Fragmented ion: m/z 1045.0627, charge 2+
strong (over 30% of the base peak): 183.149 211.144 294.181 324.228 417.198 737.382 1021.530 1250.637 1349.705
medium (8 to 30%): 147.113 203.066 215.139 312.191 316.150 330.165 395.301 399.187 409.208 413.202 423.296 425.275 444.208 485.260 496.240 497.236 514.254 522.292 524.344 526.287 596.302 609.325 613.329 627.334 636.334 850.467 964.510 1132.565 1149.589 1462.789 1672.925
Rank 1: SDITPIIVTQGNITNLDFK (high, 99%)
Monoisotopic mass: 2088.1103 Da; Precursor error: +0.3 ppm; Share of listed intensity explained: 93%; Bond coverage: 17 of 18; Neutral mass: 2088.111 Da; Residues whose order the peaks leave open: S1-D2
Labelled peaks:
147.113: y1
183.149: int PI-CO
203.066: b2
211.144: int PI
215.139: int IT
294.181: y2
312.191: int ITP
316.150: b3
324.228: int PII
330.165: int DIT
399.187: b4-H2O
409.208: y3
417.198: b4
423.296: int PIIV
425.275: int ITPI
444.208: int TNLD
496.240: b5-H2O
514.254: b5
522.292: y4
524.344: int PIIVT
609.325: b6-H2O
627.334: b6
636.334: y5
737.382: y6
850.467: y7
964.510: y8
1021.530: y9
1132.565: y10-NH3
1149.589: y10
1250.637: y11
1349.705: y12
1462.789: y13
1672.925: y15

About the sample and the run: Sample source (organism): Staphylococcus aureus. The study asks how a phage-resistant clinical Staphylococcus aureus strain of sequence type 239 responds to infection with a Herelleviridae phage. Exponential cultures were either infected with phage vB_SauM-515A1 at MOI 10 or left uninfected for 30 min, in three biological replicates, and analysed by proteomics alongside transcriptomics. The sample: strain: SA191REV (sequence type 239); material: cells; medium: LB. The peptides come from proteins digested with trypsin. Instrument: Q Exactive HF.